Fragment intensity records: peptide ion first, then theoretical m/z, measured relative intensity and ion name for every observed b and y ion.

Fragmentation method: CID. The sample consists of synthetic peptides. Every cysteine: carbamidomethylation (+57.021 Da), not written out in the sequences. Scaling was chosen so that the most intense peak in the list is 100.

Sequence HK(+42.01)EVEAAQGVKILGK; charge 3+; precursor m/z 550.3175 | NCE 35
204.134 15 <y2> | 219.111 2 <b3^2> | 268.645 2 <b4^2> | 279.702 2 <y5^2> | 308.172 28 <b2> | 317.218 18 <y3> |
329.237 3 <y6^2> | 333.166 10 <b5^2> | 357.747 15 <y7^2> | 368.685 24 <b6^2> | 404.203 25 <b7^2> | 421.777 16 <y8^2> |
430.302 17 <y4> | 437.214 10 <b3> | 457.295 26 <y9^2> | 468.233 5 <b8^2> | 492.814 52 <y10^2> | 496.743 24 <b9^2> |
536.283 26 <b4> | 557.335 3 <y11^2> | 558.397 19 <y5> | 606.869 20 <y12^2> | 610.325 1 <b11^2> | 657.466 26 <y6> |
665.325 65 <b5> | 666.867 45 <b12^2> | 671.390 72 <y13^2> | 714.487 100 <y7> | 723.409 28 <b13^2> | 736.362 87 <b6> |
751.920 16 <b14^2> | 756.443 68 <y14^2> | 807.400 54 <b7> | 842.546 27 <y8> | 913.583 12 <y9> | 935.458 18 <b8> |
984.620 6 <y10> | 992.480 11 <b9> | 1091.548 21 <b10> | 1113.663 3 <y11>

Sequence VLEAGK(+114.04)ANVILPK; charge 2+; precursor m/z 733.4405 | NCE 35
213.160 4 <b2> | 244.166 44 <y2> | 342.202 8 <b3> | 357.250 34 <y3> | 413.239 5 <b4> | 470.261 23 <b5> |
498.777 4 <b9^2> | 527.324 5 <y9^2> | 562.843 21 <y10^2> | 569.402 7 <y5> | 611.861 2 <b11^2> | 627.364 41 <y11^2> |
660.388 2 <b12^2> | 683.445 32 <y6> | 683.906 11 <y12^2> | 712.399 21 <b6> | 754.482 47 <y7> | 783.436 11 <b7> |
897.479 7 <b8> | 996.620 27 <y8> | 1053.641 41 <y9> | 1109.631 42 <b10> | 1124.679 25 <y10> | 1222.715 100 <b11> |
1253.721 10 <y11> | 1319.768 1 <b12>

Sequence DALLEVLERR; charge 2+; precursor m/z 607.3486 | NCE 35
175.119 6 <y1> | 187.071 3 <b2> | 300.155 11 <b3> | 331.220 23 <y2> | 336.711 10 <y5^2> | 401.233 6 <y6^2> |
413.239 6 <b4> | 457.775 6 <y7^2> | 460.263 5 <y3> | 514.317 21 <y8^2> | 520.293 6 <b9^2> | 542.282 11 <b5> |
549.835 100 <y9^2> | 573.347 8 <y4> | 641.350 9 <b6> | 672.415 9 <y5> | 754.435 8 <b7> | 801.458 10 <y6> |
883.477 6 <b8> | 914.542 3 <y7> | 1039.578 17 <b9>

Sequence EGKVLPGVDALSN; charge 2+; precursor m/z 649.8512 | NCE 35
220.093 5 <y2> | 315.166 2 <b3> | 333.177 2 <y3> | 341.200 1 <b7^2> | 404.214 3 <y4> | 414.235 5 <b4> |
483.766 3 <b10^2> | 519.241 16 <y5> | 527.319 64 <b5> | 540.308 10 <b11^2> | 556.819 2 <y11^2> | 583.824 17 <b12^2> |
585.330 5 <y12^2> | 618.309 10 <y6> | 624.372 4 <b6> | 675.331 2 <y7> | 681.393 1 <b7> | 772.384 100 <y8> |
780.461 16 <b8> | 885.468 8 <y9> | 895.488 5 <b9> | 966.525 5 <b10> | 984.536 1 <y10> | 1079.609 18 <b11> |
1166.642 5 <b12>

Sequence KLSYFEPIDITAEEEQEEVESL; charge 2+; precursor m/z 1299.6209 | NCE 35
447.245 2 <y4> | 492.282 4 <b4> | 576.288 4 <y5> | 639.350 17 <b5> | 705.330 5 <y6> | 768.393 76 <b6> |
818.909 3 <b14^2> | 833.389 8 <y7> | 865.445 4 <b7> | 947.459 8 <b16^2> | 962.431 9 <y8> | 978.529 46 <b8> |
1011.981 5 <b17^2> | 1076.502 21 <b18^2> | 1091.474 12 <y9> | 1093.556 40 <b9> | 1126.036 44 <b19^2> | 1190.558 45 <b20^2> |
1206.641 100 <b10> | 1220.516 16 <y10> | 1234.074 33 <b21^2> | 1307.688 15 <b11> | 1378.725 44 <b12> | 1392.601 18 <y12> |
1505.685 8 <y13> | 1507.768 44 <b13> | 1620.712 4 <y14> | 1636.810 25 <b14> | 1765.853 19 <b15> | 1830.849 40 <y16> |
1893.912 13 <b16> | 1959.892 7 <y17>

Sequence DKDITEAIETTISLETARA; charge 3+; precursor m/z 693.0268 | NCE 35
246.156 17 <y2> | 317.193 25 <y3> | 418.241 33 <y4> | 430.745 8 <y8^2> | 547.283 75 <y5> | 558.775 33 <b10^2> |
573.288 8 <b5> | 596.314 8 <y11^2> | 609.298 42 <b11^2> | 652.856 25 <y12^2> | 660.367 58 <y6> | 665.840 100 <b12^2> |
709.357 50 <b13^2> | 747.400 100 <y7> | 752.896 8 <y14^2> | 765.898 33 <b14^2> | 773.368 25 <b7> | 803.420 8 <y15^2> |
830.420 67 <b15^2> | 859.962 8 <y16^2> | 860.484 33 <y8> | 880.944 58 <b16^2> | 886.452 17 <b8> | 916.462 75 <b17^2> |
917.476 17 <y17^2> | 994.513 25 <b18^2> | 1217.590 8 <b11>

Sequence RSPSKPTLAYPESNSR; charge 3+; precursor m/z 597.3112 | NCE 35
244.140 4 <b2> | 327.190 2 <b6^2> | 345.164 9 <y6^2> | 377.714 1 <b7^2> | 426.696 6 <y7^2> | 428.225 5 <b4> |
434.256 7 <b8^2> | 463.226 10 <y4> | 469.775 12 <b9^2> | 518.757 2 <y9^2> | 551.306 41 <b10^2> | 556.320 16 <b5> |
569.280 4 <y10^2> | 592.269 3 <y5> | 617.807 4 <y11^2> | 653.373 1 <b6> | 664.354 4 <b12^2> | 689.321 100 <y6> |
754.421 1 <b7> | 764.891 3 <b14^2> | 773.897 3 <y14^2> | 808.407 1 <b15^2> | 817.413 3 <y15^2> | 852.385 26 <y7> |
867.505 2 <b8> | 923.422 16 <y8> | 938.542 3 <b9> | 1036.506 3 <y9> | 1101.605 4 <b10>

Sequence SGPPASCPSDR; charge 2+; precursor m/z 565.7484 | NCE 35
242.114 1 <b3> | 410.203 4 <b5> | 445.195 1 <y8^2> | 474.231 8 <y4> | 493.722 100 <y9^2> | 497.235 3 <b6> |
522.232 3 <y10^2> | 634.261 5 <y5> | 657.266 4 <b7> | 721.293 8 <y6> | 792.331 3 <y7> | 889.383 12 <y8> |
956.378 1 <b10>

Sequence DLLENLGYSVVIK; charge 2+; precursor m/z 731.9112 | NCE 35
229.118 6 <b2> | 260.197 6 <y2> | 342.202 9 <b3> | 359.265 11 <y3> | 458.334 13 <y4> | 471.245 9 <b4> |
545.366 26 <y5> | 585.288 5 <b5> | 617.856 29 <y11^2> | 674.398 2 <y12^2> | 698.372 45 <b6> | 708.429 20 <y6> |
755.393 5 <b7> | 765.451 100 <y7> | 878.535 19 <y8> | 918.457 9 <b8> | 992.578 40 <y9> | 1005.489 7 <b9> |
1104.557 9 <b10> | 1121.620 35 <y10> | 1203.626 14 <b11> | 1234.704 8 <y11> | 1316.710 16 <b12>

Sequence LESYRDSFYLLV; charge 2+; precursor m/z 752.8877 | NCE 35
231.170 3 <y2> | 344.254 2 <y3> | 506.777 1 <y8^2> | 507.318 3 <y4> | 581.264 15 <b9^2> | 631.824 1 <y10^2> |
637.806 93 <b10^2> | 649.330 3 <b5> | 654.386 5 <y5> | 694.348 100 <b11^2> | 696.346 2 <y11^2> | 764.357 1 <b6> |
851.389 2 <b7> | 998.458 7 <b8> | 1161.521 11 <b9> | 1262.642 1 <y10> | 1274.605 29 <b10>

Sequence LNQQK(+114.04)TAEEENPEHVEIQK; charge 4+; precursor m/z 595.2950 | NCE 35
228.134 5 <b2> | 275.171 1 <y2> | 356.193 6 <b3> | 363.698 2 <b5^2> | 377.216 3 <y6^2> | 388.255 4 <y3> |
414.222 4 <b6^2> | 441.738 10 <y7^2> | 449.741 14 <b7^2> | 451.221 2 <y11^3> | 484.251 13 <b4> | 490.264 13 <y8^2> |
494.235 4 <y12^3> | 514.262 7 <b8^2> | 517.298 8 <y4> | 517.914 6 <y13^3> | 547.285 14 <y9^2> | 551.597 9 <y14^3> |
578.783 7 <b9^2> | 588.271 3 <b14^3> | 611.807 15 <y10^2> | 616.366 3 <y5> | 621.294 2 <b15^3> | 632.310 17 <y15^3> |
643.305 2 <b10^2> | 664.308 3 <b16^3> | 674.996 8 <y16^3> | 676.328 37 <y11^2> | 700.326 5 <b11^2> | 702.003 2 <b17^3> |
717.682 10 <y17^3> | 726.389 5 <b5> | 740.849 100 <y12^2> | 744.689 5 <b18^3> | 748.852 2 <b12^2> | 753.425 7 <y6> |
755.696 16 <y18^3> | 776.368 46 <y13^2> | 813.374 2 <b13^2> | 826.892 8 <y14^2> | 827.437 17 <b6> | 882.468 1 <y7> |
898.474 3 <b7> | 979.521 3 <y8>

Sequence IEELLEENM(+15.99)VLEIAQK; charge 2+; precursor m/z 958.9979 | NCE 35
275.171 4 <y2> | 346.208 57 <y3> | 372.177 21 <b3> | 459.293 50 <y4> | 485.261 26 <b4> | 588.335 65 <y5> |
598.345 23 <b5> | 701.419 55 <y6> | 716.871 5 <y12^2> | 727.387 24 <b6> | 773.413 12 <y13^2> | 800.488 34 <y7> |
837.935 29 <y14^2> | 856.430 31 <b7> | 902.456 6 <y15^2> | 947.523 16 <y8> | 970.473 6 <b8> | 1061.566 59 <y9> |
1117.508 21 <b9> | 1190.609 64 <y10> | 1216.577 41 <b10> | 1319.651 100 <y11> | 1329.661 60 <b11> | 1432.735 31 <y12> |
1458.703 70 <b12> | 1545.819 8 <y13> | 1571.787 82 <b13> | 1642.824 23 <b14> | 1674.862 4 <y14> | 1770.883 18 <b15>

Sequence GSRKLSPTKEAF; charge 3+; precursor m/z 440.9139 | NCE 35
166.086 38 <y1> | 237.123 7 <y2> | 271.674 24 <b5^2> | 301.162 55 <b3> | 315.190 42 <b6^2> | 346.684 92 <y6^2> |
363.716 8 <b7^2> | 366.166 1 <y3> | 390.200 16 <y7^2> | 414.240 11 <b8^2> | 429.257 100 <b4> | 478.288 23 <b9^2> |
494.261 8 <y4> | 510.790 1 <y9^2> | 542.341 31 <b5> | 578.328 87 <b11^2> | 588.840 2 <y10^2> | 595.309 18 <y5> |
629.373 28 <b6> | 692.361 53 <y6> | 779.393 9 <y7> | 827.473 1 <b8>

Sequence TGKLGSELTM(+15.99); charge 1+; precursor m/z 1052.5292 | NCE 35
380.185 1 <y3> | 400.255 3 <b4> | 457.277 4 <b5> | 544.309 7 <b6> | 596.260 5 <y5> | 653.281 6 <y6> |
673.352 38 <b7> | 766.365 20 <y7> | 786.436 68 <b8> | 887.483 100 <b9> | 894.460 18 <y8> | 951.482 2 <y9>